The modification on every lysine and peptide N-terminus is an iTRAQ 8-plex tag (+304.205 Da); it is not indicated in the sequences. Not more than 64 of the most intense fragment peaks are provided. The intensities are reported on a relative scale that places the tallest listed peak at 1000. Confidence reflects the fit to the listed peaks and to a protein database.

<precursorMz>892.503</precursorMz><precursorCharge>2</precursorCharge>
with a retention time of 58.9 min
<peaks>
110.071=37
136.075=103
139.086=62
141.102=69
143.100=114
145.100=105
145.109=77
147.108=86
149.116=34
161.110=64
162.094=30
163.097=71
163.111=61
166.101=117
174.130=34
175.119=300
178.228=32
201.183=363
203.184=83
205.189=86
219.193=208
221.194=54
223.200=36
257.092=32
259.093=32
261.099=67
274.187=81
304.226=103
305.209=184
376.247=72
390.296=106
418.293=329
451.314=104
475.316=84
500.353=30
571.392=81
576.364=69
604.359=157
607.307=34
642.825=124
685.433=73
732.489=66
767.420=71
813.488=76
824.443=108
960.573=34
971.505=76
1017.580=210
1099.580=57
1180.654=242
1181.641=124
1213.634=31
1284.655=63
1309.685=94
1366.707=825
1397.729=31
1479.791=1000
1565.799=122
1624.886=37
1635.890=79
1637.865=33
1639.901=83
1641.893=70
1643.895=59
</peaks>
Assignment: LGEYGFQNALIVR (confidence 99%)
Molecular formula: C75[13C]7H130N21[15N]O22; Theoretical neutral mass: 1782.9935 Da; Matched intensity: 46%; Cleavages seen: 12 of 12; Protein's organism: Bos taurus; Precursor neutral mass: 1782.991 Da
Peak assignments:
1366.707	y(12)+
418.293	b(1)+
175.119	y(1)+
1180.654	y(10)+
1017.580	y(9)+
305.209	whole tag
604.359	b(3)+
824.443	b(5)+
390.296	a(1)+
136.075	imm Y
1309.685	y(11)+
475.316	b(2)+
274.187	y(2)+
571.392	y(5)+
971.505	b(6)+
813.488	y(7)+
685.433	y(6)+
767.420	b(4)+
576.364	a(3)+
1284.655	b(9)+
1099.580	b(7)+
960.573	y(8)+
1397.729	b(10)+
500.353	y(4)+

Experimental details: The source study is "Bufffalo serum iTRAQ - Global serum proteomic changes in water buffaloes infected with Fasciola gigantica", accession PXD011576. Organism(s): Bos taurus. Conditions of this sample: material: serum; extract: abundant protein depletion (ProteoMiner), tryptic peptides. The sample was digested using trypsin. These are HCD spectra acquired on LTQ Orbitrap.